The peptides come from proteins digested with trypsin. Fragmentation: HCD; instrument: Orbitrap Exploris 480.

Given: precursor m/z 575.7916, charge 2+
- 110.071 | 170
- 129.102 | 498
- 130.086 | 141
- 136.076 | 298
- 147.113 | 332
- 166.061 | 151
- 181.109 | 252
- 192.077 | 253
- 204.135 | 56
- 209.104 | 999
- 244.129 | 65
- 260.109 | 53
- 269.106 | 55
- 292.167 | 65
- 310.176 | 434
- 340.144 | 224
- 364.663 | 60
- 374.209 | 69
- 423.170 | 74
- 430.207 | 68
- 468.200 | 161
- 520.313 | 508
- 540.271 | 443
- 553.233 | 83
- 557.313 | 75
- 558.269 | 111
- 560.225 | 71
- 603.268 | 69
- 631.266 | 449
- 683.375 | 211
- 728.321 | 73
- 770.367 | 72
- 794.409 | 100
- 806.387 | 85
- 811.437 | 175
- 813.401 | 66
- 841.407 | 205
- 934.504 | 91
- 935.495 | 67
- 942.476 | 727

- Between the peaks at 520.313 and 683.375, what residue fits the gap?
  Between the peaks lies a gap of 163.062, matching tyrosine (Y), for which the residue mass is 163.063.

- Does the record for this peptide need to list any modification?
  Nope.

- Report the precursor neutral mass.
  Neutral mass: 1149.569 Da; formula: (m/z − 1.00728) × 2.

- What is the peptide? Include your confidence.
  AHMQYPIYK [confident, 99%]

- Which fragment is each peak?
  110.071 imm. H
129.102 y1-H2O
130.086 y1-NH3
136.076 imm. Y
147.113 y1
181.109 a2
209.104 b2
260.109 int(MQ)
269.106 int(HM)
292.167 y2-H2O
310.176 y2
340.144 b3
364.663 b6++
374.209 int(YPI)
423.170 int(MQY)
468.200 b4
520.313 y4
540.271 y8++
603.268 a5
631.266 b5
683.375 y5
728.321 b6
794.409 y6-NH3
811.437 y6
841.407 b7
942.476 y7

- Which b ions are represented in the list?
  b2, b3, b4, b5, b6 and b7.